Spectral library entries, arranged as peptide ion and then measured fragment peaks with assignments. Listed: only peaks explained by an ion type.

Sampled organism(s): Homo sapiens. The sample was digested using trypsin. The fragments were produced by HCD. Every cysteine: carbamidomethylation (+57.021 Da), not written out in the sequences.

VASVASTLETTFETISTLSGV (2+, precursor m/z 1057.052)
118.086 ... 303 y1
120.081 ... 339 immonium F
145.061 ... 280 internal SG
171.112 ... 519 b2
175.108 ... 419 y2
187.144 ... 450 internal TL-CO
201.123 ... 484 internal IS
215.139 ... 559 internal TL
240.134 ... 978 b3-H2O
258.145 ... 844 b3
262.139 ... 980 y3
284.160 ... 999 internal STL-H2O
302.171 ... 423 internal STL
329.182 ... 727 internal ASVA
339.202 ... 783 b4-H2O
357.213 ... 521 b4
375.224 ... 453 y4
389.203 ... 389 internal STLS
497.273 ... 290 b6-H2O
563.307 ... 386 y6
598.319 ... 381 b7-H2O
711.404 ... 522 b8-H2O
840.444 ... 297 b9-H2O
858.456 ... 300 b9
941.495 ... 280 b10-H2O
1042.541 ... 356 b11-H2O
1419.701 ... 479 b14-H2O
Chance of being right: 99%